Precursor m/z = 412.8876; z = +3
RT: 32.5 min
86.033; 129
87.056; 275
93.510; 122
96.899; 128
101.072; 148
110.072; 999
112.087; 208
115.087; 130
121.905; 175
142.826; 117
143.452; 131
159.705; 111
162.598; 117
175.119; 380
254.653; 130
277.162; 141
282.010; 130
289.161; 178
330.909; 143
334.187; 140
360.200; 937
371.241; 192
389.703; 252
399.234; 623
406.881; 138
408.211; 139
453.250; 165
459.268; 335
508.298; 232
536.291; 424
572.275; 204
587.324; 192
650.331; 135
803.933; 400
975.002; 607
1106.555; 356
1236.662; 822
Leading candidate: RIEHNQVANR
Posterior probability: 90%
Molecular formula: C50H85N21O16
Calculated mass: 1235.6483 Da
Explained intensity: 55%
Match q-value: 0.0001
Protein's organism: Rattus norvegicus
Order not shown by the fragments: R1-E3
Identified fragments:
86.033; 129 none
87.056; 275 N immonium
93.510; 122 none
96.899; 128 none
101.072; 148 Q immonium
110.072; 999 H immonium
112.087; 208 R-NH3 immonium
115.087; 130 none
121.905; 175 none
142.826; 117 none
143.452; 131 none
159.705; 111 none
162.598; 117 none
175.119; 380 y1
254.653; 130 none
277.162; 141 none
282.010; 130 none
289.161; 178 y2
330.909; 143 none
334.187; 140 none
360.200; 937 y3
371.241; 192 a3
389.703; 252 b6(2+)
399.234; 623 b3
406.881; 138 parent-H2O(3+)
408.211; 139 none
453.250; 165 none
459.268; 335 y4
508.298; 232 a4
536.291; 424 b4
572.275; 204 none
587.324; 192 y5
650.331; 135 b5
803.933; 400 none
975.002; 607 none
1106.555; 356 none
1236.662; 822 none

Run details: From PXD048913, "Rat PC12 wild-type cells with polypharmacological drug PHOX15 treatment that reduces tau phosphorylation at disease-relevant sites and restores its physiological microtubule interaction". The biological source of the sample is Rattus norvegicus. Protein cleavage by trypsin. The mass spectrometer was Q Exactive.